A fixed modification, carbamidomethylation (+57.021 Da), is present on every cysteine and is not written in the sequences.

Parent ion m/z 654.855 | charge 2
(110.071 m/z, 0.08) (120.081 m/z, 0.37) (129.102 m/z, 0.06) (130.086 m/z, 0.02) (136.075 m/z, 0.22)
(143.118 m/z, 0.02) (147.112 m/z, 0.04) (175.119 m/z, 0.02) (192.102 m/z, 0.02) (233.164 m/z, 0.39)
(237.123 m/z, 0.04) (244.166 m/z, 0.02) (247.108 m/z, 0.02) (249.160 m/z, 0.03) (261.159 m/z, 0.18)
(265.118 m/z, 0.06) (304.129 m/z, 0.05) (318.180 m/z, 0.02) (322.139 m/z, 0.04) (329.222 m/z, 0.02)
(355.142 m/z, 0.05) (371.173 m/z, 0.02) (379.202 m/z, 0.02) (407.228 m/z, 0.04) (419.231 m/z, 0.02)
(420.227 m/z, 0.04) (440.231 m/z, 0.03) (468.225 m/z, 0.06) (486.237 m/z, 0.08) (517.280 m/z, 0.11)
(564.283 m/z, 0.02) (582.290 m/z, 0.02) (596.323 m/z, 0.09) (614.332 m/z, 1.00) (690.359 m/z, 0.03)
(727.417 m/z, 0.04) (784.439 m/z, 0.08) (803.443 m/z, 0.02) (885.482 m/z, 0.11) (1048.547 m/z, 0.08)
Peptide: FLYTGIPPCLK (confident, 99%)
Mods: only the fixed ones
Measured neutral mass: 1307.695 Da
Annotation:
mz,ion
614.33,y5
233.16,a2
120.08,F immonium
136.08,Y immonium
261.16,b2
885.48,y8
517.28,y4
784.44,y7
1048.55,y9
129.10,y1-H2O
265.12,YT internal
468.23,IPPC internal
304.13,YTG-H2O internal
355.14,PPC internal
237.12,YT-CO internal
420.23,y3
727.42,y6
322.14,YTG internal
147.11,y1
130.09,y1-NH3
582.29,b5
564.28,b5-H2O
247.11,YT-H2O internal
371.17,PCL internal

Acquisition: Sample: Xenopus tropicalis. Recorded for this sample: material: whole embryo lysate, soluble fraction; genotype: mink1 crispant; treatment: Cas9 with mink1 sgRNA injection; time: stage 10. Instrument: LTQ Orbitrap Elite.